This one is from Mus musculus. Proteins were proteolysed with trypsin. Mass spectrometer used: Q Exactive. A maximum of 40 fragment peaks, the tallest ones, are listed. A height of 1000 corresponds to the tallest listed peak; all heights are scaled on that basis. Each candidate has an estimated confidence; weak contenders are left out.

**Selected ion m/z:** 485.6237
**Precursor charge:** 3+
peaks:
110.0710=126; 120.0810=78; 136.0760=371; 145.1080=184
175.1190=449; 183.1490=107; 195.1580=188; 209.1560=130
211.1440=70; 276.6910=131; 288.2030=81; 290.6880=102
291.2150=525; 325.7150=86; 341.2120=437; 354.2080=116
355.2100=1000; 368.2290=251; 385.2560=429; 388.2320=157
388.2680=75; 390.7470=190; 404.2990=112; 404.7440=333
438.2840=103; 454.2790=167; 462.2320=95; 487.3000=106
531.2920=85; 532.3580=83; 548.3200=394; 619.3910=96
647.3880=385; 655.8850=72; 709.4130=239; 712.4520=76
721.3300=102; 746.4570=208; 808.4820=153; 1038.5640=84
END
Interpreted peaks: 136.0760 = Imm-Y, 145.1080 = tag ion, 175.1190 = y1+, 183.1490 = int(PI-CO), 209.1560 = b1++, 211.1440 = int(PI), 288.2030 = y2+, 290.6880 = b2++, 355.2100 = b3++, 368.2290 = y3-NH3+, 385.2560 = y3+, 404.7440 = b4++, 454.2790 = b5++, 531.2920 = y4-NH3+, 548.3200 = y4+, 647.3880 = y5+, 709.4130 = b3+, 746.4570 = y6+, 808.4820 = b4+, 1038.5640 = y8+
Proposed peptide: [iTRAQ4plex]-K[iTRAQ4plex]YEVVYPIR (very high)
PTMs: an iTRAQ 4-plex tag on the N-terminus and an iTRAQ 4-plex tag on K1 | Molecular formula: C64[13C]6H111N15[15N]2O16 | Precursor mass error: -3.0 ppm | Share of listed intensity explained: 64% | Bonds covered: 8 of 8 | Species: Mus musculus | Neutral mass: 1453.849 Da